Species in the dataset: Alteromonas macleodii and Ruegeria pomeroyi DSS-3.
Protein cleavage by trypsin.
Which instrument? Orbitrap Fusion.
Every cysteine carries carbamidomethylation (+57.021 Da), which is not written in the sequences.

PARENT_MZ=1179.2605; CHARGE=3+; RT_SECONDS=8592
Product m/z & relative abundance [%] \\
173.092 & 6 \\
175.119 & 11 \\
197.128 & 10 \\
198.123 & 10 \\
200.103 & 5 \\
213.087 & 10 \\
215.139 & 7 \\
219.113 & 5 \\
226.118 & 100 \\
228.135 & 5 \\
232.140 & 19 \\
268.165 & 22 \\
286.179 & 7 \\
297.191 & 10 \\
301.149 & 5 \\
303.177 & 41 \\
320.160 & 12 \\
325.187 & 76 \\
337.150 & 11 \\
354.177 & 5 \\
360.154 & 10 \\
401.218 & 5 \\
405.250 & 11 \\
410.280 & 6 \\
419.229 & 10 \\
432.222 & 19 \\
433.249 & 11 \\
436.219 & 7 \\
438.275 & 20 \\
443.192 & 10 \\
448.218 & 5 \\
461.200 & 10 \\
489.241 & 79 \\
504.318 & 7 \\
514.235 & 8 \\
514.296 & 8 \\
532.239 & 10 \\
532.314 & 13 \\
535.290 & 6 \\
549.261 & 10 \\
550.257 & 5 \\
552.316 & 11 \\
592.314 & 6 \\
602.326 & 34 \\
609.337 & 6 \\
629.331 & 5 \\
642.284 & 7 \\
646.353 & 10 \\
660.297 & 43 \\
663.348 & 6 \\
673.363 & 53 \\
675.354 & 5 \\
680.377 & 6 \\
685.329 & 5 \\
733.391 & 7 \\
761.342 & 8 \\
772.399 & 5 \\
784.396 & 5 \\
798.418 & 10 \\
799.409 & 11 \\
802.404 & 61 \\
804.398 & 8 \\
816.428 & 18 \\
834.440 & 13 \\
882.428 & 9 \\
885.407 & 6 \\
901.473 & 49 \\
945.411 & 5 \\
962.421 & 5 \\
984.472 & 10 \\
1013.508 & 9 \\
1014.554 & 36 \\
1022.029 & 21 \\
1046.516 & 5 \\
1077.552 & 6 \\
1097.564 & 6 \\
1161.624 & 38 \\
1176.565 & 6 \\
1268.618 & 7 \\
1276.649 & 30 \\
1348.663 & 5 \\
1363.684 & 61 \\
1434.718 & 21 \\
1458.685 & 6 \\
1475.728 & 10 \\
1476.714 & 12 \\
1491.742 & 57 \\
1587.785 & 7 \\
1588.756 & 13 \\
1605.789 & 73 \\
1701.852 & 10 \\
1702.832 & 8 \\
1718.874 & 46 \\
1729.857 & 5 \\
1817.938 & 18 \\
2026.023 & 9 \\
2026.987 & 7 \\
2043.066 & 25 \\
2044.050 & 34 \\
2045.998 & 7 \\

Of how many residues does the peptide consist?
34 residues.

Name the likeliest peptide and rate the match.
LTAFVNSTPDFTAQPQVINGASDFLVEALGEAGR
P(correct): 99%

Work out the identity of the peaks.
175.119: y1 | 232.140: y2 | 303.177: y3 | 432.222: y4 | 489.241: y5 | 602.326: y6 | 673.363: y7 | 802.404: y8 | 901.473: y9 | 1014.554: y10 | 1161.624: y11 | 1276.649: y12 | 1363.684: y13 | 1434.718: y14 | 1491.742: y15 | 1605.789: y16 | 1718.874: y17 | 2043.066: y20 | 1022.029: y20(2+) | 215.139: b2 | 286.179: b3 | 433.249: b4 | 532.314: b5 | 646.353: b6 | 733.391: b7 | 834.440: b8 | 1046.516: b10 | 784.396: y8-H2O | 1587.785: y16-H2O | 1588.756: y16-NH3 | 1701.852: y17-NH3 | 2026.023: y20-NH3 | 1013.508: y20-NH3(2+) | 1077.552: y21-NH3(2+) | 1702.832: y33-H2O(2+) | 197.128: b2-H2O | 268.165: b3-H2O | 629.331: b6-NH3 | 816.428: b8-H2O | 1176.565: b11-NH3 | 1475.728: b14-H2O | 1476.714: b14-NH3 | 405.250: a4 | 504.318: a5 | 173.092: internal TA | 198.123: internal QP-CO | 200.103: internal AQ | 213.087: internal PD | 219.113: internal AF | 226.118: internal QP | 228.135: internal QV | 301.149: internal VNS | 320.160: internal TAF | 325.187: internal PQV | 354.177: internal QPQ | 360.154: internal PDF | 419.229: internal TAFV | 448.218: internal FVNS | 461.200: internal TPDF | 532.239: internal PDFTA | 552.316: internal PQVIN | 609.337: internal PQVING | 660.297: internal PDFTAQ

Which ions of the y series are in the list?
y1, y2, y3, y4, y5, y6, y7, y8, y9, y10, y11, y12, y13, y14, y15, y16, y17 and y20.